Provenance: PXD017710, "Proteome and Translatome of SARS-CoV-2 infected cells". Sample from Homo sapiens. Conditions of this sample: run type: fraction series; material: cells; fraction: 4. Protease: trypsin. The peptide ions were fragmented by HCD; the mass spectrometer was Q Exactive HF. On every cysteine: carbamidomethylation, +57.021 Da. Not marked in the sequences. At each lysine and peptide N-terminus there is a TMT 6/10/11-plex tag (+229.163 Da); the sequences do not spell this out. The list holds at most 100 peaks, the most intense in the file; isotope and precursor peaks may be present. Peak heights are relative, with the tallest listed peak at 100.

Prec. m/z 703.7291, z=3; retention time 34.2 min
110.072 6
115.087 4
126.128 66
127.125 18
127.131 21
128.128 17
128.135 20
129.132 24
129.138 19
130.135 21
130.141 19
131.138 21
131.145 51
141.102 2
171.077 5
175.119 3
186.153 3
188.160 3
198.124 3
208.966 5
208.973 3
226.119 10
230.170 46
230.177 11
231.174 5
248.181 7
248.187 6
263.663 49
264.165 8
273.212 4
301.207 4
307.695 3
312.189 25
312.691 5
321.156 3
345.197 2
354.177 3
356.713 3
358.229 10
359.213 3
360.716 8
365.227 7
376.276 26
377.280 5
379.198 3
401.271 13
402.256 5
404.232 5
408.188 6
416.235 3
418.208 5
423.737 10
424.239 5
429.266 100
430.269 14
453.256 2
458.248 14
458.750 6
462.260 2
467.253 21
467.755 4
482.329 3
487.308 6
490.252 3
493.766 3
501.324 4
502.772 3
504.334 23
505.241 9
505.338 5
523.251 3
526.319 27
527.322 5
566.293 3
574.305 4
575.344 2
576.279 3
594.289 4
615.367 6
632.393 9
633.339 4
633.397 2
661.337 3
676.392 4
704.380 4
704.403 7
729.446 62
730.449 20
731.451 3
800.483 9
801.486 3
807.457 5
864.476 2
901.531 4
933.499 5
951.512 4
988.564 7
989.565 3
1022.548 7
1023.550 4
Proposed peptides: {"AGAPPPSGSAVSTAPQQK": "99%"}
Calculated mass: 2108.1632 Da; Bonds covered: 15 of 17; Species: Homo sapiens; Measured neutral mass: 2108.165 Da; Order not shown by the fragments: P5-S7
Matched peaks:
m/z 126.13: reporter
m/z 127.13: reporter
m/z 127.13: reporter
m/z 128.13: reporter
m/z 128.14: reporter
m/z 129.13: reporter
m/z 129.14: reporter
m/z 130.14: reporter
m/z 130.14: reporter
m/z 131.14: reporter
m/z 131.15: reporter
m/z 198.12: internal PQ-CO
m/z 226.12: internal PQ
m/z 230.17: tag ion
m/z 231.17: tag ion isotope
m/z 273.21: a1+
m/z 301.21: b1+
m/z 354.18: internal PQQ
m/z 356.71: y4-NH3++
m/z 358.23: b2+
m/z 365.23: y4++
m/z 376.28: y1+
m/z 377.28: y1+ isotope
m/z 379.20: internal PPPS
m/z 401.27: a3+
m/z 429.27: b3+
m/z 430.27: b3+ isotope
m/z 487.31: y2-NH3+
m/z 504.33: y2+
m/z 505.34: y2+ isotope
m/z 523.25: internal PPPSGS
m/z 526.32: b4+
m/z 527.32: b4+ isotope
m/z 615.37: y3-NH3+
m/z 632.39: y3+
m/z 633.40: y3+ isotope
m/z 729.45: y4+
m/z 730.45: y4+ isotope
m/z 731.45: y4+ 2nd isotope
m/z 800.48: y5+
m/z 801.49: y5+ isotope
m/z 807.46: b7+
m/z 864.48: b8+
m/z 901.53: y6+
m/z 933.50: b9-H2O+
m/z 951.51: b9+
m/z 988.56: y7+
m/z 989.57: y7+ isotope
m/z 1022.55: b10+
m/z 1023.55: b10+ isotope